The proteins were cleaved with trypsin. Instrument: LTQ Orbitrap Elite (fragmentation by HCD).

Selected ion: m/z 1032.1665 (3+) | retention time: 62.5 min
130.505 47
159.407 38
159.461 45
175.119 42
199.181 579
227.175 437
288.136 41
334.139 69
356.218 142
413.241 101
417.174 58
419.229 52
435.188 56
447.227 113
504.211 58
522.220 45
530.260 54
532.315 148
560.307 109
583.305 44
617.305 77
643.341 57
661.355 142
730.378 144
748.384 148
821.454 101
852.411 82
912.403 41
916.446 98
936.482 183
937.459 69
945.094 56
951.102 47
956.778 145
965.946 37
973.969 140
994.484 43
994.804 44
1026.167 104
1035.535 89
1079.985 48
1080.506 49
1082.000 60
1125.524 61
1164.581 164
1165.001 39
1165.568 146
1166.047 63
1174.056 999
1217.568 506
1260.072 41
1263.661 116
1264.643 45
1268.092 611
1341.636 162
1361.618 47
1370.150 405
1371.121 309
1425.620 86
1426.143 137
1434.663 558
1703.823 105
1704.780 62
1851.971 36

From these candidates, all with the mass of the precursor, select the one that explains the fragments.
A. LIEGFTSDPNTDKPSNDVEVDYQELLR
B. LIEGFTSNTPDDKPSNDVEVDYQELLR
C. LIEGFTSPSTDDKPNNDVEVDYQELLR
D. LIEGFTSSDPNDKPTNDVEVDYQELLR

LIEGFTSPSTDDKPNNDVEVDYQELLR (C). Matched b and y ions per candidate: 19 for A, 19 for B, 25 for C and 19 for D.

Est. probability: 99%
Ion assignments: y1 (175.119); a2 (199.181); b2 (227.175); int(EGF) (334.139); b3 (356.218); b4 (413.241); int(EGFT) (435.188); int(IEGF) (447.227); a5 (532.315); b5 (560.307); b6-18 (643.341); b6 (661.355); b7-18 (730.378); b7 (748.384); y6 (821.454); y14^2+ (852.411); y15^2+ (916.446); y7 (936.482); y25^3+ (956.778); b18^2+ (965.946); y16^2+ (973.969); prec-18^3+ (1026.167); y8 (1035.535); y18^2+ (1082.000); y19^2+ (1125.524); y9 (1164.581); y20^2+ (1174.056); y21^2+ (1217.568); y10 (1263.661); y22^2+ (1268.092); y23^2+ (1341.636); y24-17^2+ (1361.618); y24^2+ (1370.150); y25-17^2+ (1426.143); y25^2+ (1434.663); y14 (1703.823)